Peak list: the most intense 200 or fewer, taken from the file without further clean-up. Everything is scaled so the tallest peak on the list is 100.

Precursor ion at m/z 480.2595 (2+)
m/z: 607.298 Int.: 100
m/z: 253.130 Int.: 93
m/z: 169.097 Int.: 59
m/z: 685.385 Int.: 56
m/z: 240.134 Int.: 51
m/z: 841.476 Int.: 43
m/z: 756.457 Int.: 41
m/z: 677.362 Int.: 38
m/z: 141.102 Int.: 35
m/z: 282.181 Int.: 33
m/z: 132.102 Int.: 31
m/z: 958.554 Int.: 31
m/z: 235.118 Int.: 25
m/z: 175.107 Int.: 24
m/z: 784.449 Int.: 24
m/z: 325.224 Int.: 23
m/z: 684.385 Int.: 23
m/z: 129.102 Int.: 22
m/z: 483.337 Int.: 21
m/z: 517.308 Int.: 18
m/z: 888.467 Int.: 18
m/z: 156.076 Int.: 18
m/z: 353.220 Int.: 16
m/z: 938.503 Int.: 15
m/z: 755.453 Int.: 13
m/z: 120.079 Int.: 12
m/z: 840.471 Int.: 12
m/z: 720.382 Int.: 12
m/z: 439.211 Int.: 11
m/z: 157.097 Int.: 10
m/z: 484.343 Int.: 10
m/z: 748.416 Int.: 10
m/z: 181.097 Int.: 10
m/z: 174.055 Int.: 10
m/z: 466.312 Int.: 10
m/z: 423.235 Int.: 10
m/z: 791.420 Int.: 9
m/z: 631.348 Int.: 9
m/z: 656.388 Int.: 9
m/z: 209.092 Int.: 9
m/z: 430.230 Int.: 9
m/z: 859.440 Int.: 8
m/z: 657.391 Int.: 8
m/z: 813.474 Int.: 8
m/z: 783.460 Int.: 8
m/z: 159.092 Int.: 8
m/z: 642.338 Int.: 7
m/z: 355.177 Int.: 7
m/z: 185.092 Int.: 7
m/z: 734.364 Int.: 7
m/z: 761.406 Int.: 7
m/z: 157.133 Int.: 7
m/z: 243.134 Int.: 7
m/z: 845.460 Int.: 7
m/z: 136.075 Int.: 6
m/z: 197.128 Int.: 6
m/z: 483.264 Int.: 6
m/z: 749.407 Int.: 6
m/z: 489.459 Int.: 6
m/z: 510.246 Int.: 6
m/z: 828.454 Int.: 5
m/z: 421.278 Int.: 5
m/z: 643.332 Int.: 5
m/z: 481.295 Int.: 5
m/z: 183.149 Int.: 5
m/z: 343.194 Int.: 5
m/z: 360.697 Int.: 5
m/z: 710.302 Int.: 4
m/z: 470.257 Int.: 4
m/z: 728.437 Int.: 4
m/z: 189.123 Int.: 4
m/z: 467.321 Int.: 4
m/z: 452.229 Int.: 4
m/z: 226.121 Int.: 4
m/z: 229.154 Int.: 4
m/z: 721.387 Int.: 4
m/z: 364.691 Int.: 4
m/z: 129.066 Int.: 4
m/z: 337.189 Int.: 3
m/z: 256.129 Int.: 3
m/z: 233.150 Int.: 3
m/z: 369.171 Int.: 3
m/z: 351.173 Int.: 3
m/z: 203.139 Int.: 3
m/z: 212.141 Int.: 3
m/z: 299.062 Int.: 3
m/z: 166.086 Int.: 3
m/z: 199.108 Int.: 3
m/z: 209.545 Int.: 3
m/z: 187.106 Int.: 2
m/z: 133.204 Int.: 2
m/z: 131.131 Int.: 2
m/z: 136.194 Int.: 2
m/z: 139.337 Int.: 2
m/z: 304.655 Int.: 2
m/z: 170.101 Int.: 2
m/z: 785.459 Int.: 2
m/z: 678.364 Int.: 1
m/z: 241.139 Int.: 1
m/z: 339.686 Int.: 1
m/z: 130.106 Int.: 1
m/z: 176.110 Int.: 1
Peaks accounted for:
156.076  y1
253.130  y2
439.211  y3
510.246  y4
607.298  y5
720.382  y6
360.697  y6++
791.420  y7
888.467  y8
169.097  b2
240.134  b3
353.220  b4
235.118  y2-H2O
141.102  a2
212.141  a3
325.224  a4
282.181  internal-PAL
355.177  internal-PAW
452.229  internal-PAWP
159.092  W immonium
170.101  b2 isotope
241.139  b3 isotope
721.387  y6 isotope
Best match: APALPAWPH
Posterior probability: 99%
Modifications: none; Molecular formula: C47H66N12O10; Theoretical neutral mass: 958.5025 Da; Explained intensity: 42%; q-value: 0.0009; Species: Homo sapiens; Observed mass: 958.504 Da; Stretches of unproven order: none

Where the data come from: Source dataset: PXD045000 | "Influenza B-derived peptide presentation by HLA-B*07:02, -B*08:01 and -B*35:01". Species: Homo sapiens. Experimental condition: strain: C1R.B*07:02; material: B-lymphoblastoid cells; genotype: transfected with HLA-B*07:02; treatment: uninfected; extract: HLA class I peptides immunopurified with W6/32 antibody; fraction: pool 8. Proteolytic digestion was not part of the sample preparation. Source instrument: Q Exactive.